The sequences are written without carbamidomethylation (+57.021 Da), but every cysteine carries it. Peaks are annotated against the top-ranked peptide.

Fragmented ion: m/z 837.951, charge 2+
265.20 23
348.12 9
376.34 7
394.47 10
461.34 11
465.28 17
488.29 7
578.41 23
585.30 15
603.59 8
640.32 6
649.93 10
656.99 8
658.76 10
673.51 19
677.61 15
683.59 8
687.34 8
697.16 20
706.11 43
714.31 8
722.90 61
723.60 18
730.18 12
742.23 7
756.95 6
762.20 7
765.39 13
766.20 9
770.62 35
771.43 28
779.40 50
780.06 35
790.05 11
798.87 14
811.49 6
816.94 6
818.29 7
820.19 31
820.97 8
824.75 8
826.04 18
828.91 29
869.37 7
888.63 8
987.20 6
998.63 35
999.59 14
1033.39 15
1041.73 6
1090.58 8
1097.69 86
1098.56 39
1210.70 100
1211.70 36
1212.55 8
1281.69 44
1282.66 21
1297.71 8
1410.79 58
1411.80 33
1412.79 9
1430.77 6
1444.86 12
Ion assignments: 265.20 y2; 465.28 y4; 578.41 y5; 677.61 y6; 1090.58 y10; 585.30 b5; 998.63 b9; 1097.69 b10; 1210.70 b11; 1281.69 b12; 1410.79 b13; 706.11 b13²⁺; 779.40 b14²⁺; 376.34 y3-H2O; 828.91 precursor-H2O²⁺; 999.59 b9 M+1; 1098.56 b10 M+1; 1211.70 b11 M+1; 1282.66 b12 M+1; 1411.80 b13 M+1
Ranking: {"LKDIDGNEIVIAEFV": "99%"}
Calculated monoisotopic mass: 1673.8876 Da
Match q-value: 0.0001

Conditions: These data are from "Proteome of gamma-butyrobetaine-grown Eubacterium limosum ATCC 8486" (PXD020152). Species: Eubacterium limosum. Sample conditions: strain: ATCC 8486; genome: CP019962.1; material: cells; treatment: gamma-butyrobetaine as growth substrate; dose: 50 mM; medium: defined anaerobic low salt medium. Digestion of the proteins employed trypsin. Note that the instrument was Orbitrap Fusion. The fragment scans are low resolution (about ±0.5 m/z).